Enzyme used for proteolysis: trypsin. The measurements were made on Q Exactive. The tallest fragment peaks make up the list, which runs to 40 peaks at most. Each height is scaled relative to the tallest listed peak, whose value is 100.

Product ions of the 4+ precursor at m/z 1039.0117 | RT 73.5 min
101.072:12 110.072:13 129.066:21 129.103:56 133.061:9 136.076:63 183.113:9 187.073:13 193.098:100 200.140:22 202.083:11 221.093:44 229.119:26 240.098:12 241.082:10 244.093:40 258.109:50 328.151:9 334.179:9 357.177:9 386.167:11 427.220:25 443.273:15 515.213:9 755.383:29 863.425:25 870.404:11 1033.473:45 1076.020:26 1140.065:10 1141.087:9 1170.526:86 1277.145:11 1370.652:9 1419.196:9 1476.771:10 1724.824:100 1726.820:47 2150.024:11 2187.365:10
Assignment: GYIDQEGAEQIIDAVSNAKPTEVPGTVSIHYDQTGFFR
Confidence: 0.90
Chemical formula: C184H278N48O62 | Error: +2.4 ppm | Backbone bonds with an ion: 10 of 37 | Measured neutral mass: 4152.018 Da
Peak labels: y6 at 755.383 | y7 at 870.404 | y8 at 1033.473 | y9 at 1170.526 | y11 at 1370.652 | y15 at 1724.824 | y19++ at 1076.020 | y20++ at 1140.065 | b2 at 221.093 | b3 at 334.179 | a2 at 193.098 | int. GA at 129.066 | int. EG at 187.073 | int. AK at 200.140 | int. SN at 202.083 | int. ID at 229.119 | int. QE-H2O at 240.098 | int. DQ at 244.093 | int. QE at 258.109 | int. PTE at 328.151 | int. IDQ at 357.177 | int. QEGA at 386.167 | int. PTEV at 427.220 | immonium Q at 101.072 | immonium H at 110.072 | immonium Y at 136.076